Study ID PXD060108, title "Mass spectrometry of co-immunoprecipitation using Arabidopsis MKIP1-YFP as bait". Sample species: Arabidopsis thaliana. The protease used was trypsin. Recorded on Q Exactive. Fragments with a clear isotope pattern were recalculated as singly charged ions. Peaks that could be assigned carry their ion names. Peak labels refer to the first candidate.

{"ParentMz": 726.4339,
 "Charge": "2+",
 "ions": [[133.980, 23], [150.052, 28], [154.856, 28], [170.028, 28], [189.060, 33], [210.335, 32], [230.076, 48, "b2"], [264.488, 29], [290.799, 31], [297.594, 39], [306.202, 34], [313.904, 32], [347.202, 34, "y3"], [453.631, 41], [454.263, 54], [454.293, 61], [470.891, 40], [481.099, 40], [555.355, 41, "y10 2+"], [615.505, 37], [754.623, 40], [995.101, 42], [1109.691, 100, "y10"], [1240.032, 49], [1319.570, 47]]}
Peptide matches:
1. DNLPVNLLLIATR	90%
PTMs: none; Formula: C65H114N18O19; Explained intensity: 22%; Cleavages seen: 3 of 12; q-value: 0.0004